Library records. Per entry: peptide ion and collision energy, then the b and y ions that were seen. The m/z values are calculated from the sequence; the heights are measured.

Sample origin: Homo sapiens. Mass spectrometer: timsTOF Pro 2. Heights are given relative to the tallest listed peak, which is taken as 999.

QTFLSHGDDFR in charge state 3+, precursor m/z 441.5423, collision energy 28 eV
322.19 999 y2
373.66 51 y6²⁺
417.18 883 y7²⁺
437.21 311 y3
547.26 367 y9²⁺
552.24 358 y4
609.26 626 y5
746.32 54 y6
833.35 241 y7
946.44 185 y8
1001.43 181 b9

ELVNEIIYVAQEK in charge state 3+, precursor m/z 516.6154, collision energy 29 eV
404.21 796 y3
456.25 802 b4
475.25 999 y4
574.32 719 y5
585.29 623 b5
698.37 522 b6
737.38 859 y6
811.46 267 b7
850.47 980 y7
974.52 623 b8

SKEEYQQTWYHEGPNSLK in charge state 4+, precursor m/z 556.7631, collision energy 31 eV
345.18 442 b3
347.23 578 y3
441.23 999 y8²⁺
461.27 339 y4
474.22 475 b4
522.76 542 y9²⁺
558.32 185 y5
615.35 599 y6
615.80 421 y10²⁺
637.28 503 b5
666.32 653 y11²⁺
730.35 810 y12²⁺
744.39 785 y7
765.34 296 b6
794.38 467 y13²⁺
881.45 318 y8
1044.51 289 y9
1230.59 328 y10

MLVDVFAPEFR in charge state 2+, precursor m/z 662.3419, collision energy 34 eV
344.20 443 b3
459.23 565 b4
548.28 999 y4
558.30 523 b5
619.32 561 y5
705.36 420 b6
766.39 533 y6
865.46 311 y7
980.48 542 y8
1002.50 207 b9
1079.55 895 y9
1192.64 400 y10

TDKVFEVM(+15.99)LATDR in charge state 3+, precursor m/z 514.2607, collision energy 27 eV
361.68 699 y6²⁺
411.21 257 y7²⁺
444.25 451 b4
462.23 692 y4
483.73 762 b8²⁺
540.28 641 b9²⁺
549.27 657 y9²⁺
575.31 851 y5
662.85 657 y11²⁺
720.36 999 b6
720.36 389 y12²⁺
722.35 385 y6
819.42 400 b7
821.42 272 y7
966.46 338 b8
1079.54 299 b9

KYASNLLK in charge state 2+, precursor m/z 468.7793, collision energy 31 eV
260.20 563 y2
373.28 596 y3
450.23 392 b4
487.32 188 y4
564.28 596 b5
574.36 994 y5
645.39 999 y6
677.36 177 b6
790.45 160 b7
808.46 701 y7

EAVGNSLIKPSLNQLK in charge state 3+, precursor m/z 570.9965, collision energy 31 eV
260.20 446 y2
388.26 507 y3
400.24 571 y7²⁺
464.28 650 y8²⁺
558.25 377 b6
615.38 758 y5
620.88 647 y11²⁺
671.34 776 b7
677.91 816 y12²⁺
702.41 460 y6
706.42 999 y13²⁺
755.95 492 y14²⁺
791.47 503 y15²⁺
799.47 855 y7
927.56 579 y8
1096.60 266 b11
1153.73 36 y10
1240.76 216 y11

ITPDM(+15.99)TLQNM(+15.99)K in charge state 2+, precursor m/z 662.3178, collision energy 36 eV
408.19 311 y3
536.25 496 y4
574.25 659 b5
649.33 999 y5
675.30 540 b6
750.38 799 y6
897.42 799 y7
1012.44 984 y8
1030.49 733 b9
1109.50 984 y9

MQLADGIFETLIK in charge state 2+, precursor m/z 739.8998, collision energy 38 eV
260.11 999 b2
616.28 634 b6
750.44 654 y6
1106.61 700 y10
1219.69 238 y11